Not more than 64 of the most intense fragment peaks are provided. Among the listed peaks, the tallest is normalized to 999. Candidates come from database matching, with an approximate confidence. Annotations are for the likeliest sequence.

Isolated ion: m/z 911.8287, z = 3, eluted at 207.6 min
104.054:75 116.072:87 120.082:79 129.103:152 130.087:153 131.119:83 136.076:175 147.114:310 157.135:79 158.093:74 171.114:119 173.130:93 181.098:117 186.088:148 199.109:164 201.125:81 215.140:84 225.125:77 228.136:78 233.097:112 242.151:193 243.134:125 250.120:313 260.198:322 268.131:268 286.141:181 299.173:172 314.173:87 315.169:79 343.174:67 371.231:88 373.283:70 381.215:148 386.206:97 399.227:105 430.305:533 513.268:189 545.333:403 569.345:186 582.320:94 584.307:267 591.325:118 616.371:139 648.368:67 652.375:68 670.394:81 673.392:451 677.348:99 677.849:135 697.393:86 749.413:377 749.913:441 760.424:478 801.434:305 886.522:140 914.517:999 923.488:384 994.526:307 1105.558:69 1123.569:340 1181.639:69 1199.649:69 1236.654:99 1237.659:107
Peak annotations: imm M = 104.054; y1-H2O+ = 129.103; y1-NH3+ = 130.087; imm Y = 136.076; y1+ = 147.114; internal-NA-CO = 158.093; internal-GI = 171.114; internal-SI-CO = 173.130; internal-PT-H2O = 181.098; internal-NA = 186.088; internal-PT = 199.109; internal-SI = 201.125; internal-IT = 215.140; internal-IE-H2O = 225.125; internal-IN = 228.136; internal-TM = 233.097; internal-IE = 243.134; y2+ = 260.198; internal-PTS-H2O = 268.131; internal-PTS = 286.141; internal-INA = 299.173; internal-AIE = 314.173; internal-SIN = 315.169; b3+ = 343.174; y3+ = 373.283; internal-SINA = 386.206; internal-LPTS = 399.227; y4+ = 430.305; internal-PTSIN = 513.268; y5+ = 545.333; b5+ = 569.345; internal-PTSINA = 584.307; b11-H2O++ = 591.325; y6+ = 616.371; b6-H2O+ = 652.375; b6+ = 670.394; y7+ = 673.392; b14++ = 749.413; b14++ M+1 = 749.913; y8+ = 760.424; b7+ = 801.434; a8+ = 886.522; b8+ = 914.517; y9+ = 923.488; y10+ = 994.526; y11-H2O+ = 1105.558; y11+ = 1123.569; b11-H2O+ = 1181.639; b11+ = 1199.649; y12+ = 1236.654; y12+ M+1 = 1237.659
Candidate: ADRIITMLPTSINAIEAYSGAN(+0.98)GILK
Reliability: 0.99
Elemental formula: C120H201N31O39S; Error: +8.2 ppm; Share of listed intensity explained: 87%; Cleavages seen: 18 of 25; Protein's organism: Homo sapiens; Order taken from the database: A1-R3, P9-S11, I12-A14

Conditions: The specimen is from Homo sapiens. Conditions of this sample: method: Q Exactive, LC-MS/MS. The digest was prepared with trypsin. Fragmentation was done with HCD.